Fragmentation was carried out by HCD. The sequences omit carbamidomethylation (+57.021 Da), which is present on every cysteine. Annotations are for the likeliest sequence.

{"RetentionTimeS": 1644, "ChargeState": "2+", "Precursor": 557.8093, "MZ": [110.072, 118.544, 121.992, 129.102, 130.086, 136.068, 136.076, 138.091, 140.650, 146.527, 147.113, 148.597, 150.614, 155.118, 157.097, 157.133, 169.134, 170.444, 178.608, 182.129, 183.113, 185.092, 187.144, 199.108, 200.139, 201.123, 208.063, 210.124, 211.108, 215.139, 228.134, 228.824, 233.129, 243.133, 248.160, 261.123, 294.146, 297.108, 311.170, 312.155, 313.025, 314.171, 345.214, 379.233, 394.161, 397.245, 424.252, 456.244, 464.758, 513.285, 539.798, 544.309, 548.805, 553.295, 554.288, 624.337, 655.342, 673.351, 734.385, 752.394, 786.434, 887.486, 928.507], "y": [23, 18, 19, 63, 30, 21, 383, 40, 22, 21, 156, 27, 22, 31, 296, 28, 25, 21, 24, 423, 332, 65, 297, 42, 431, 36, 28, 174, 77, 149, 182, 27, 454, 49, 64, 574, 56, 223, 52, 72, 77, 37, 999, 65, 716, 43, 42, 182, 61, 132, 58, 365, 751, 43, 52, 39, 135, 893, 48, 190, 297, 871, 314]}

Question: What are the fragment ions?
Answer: 129.102: y1-18 | 130.086: y1-17 | 147.113: y1 | 183.113: internal VT-18 | 187.144: internal TI-28 | 199.108: internal PT | 200.139: a2 | 201.123: internal VT | 210.124: b2-18 | 211.108: b2-17 | 215.139: internal TI | 228.134: b2 | 243.133: internal IE | 248.160: y2 | 311.170: b3-18 | 312.155: b3-17 | 314.171: internal IEA | 345.214: y3 | 424.252: b4-18 | 456.244: y4-17 | 544.309: y5 | 548.805: p-18^2 | 553.295: b5-18 | 624.337: b6-18 | 655.342: y6-18 | 673.351: y6 | 752.394: b7-18 | 786.434: y7 | 887.486: y8

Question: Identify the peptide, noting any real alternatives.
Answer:
#1 QVTIEAQPTK	99%

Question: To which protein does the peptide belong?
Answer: Pregnancy-specific beta-1-glycoprotein 8 (PSG8, Q9UQ74), residues 35 to 44.

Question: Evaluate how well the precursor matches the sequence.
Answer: m/z (calc) = 557.8088; error = +0.9 ppm.

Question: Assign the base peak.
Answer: The peak at m/z 345.214 is assigned to y3, which represents the last 3 residues (PTK), charge 1+.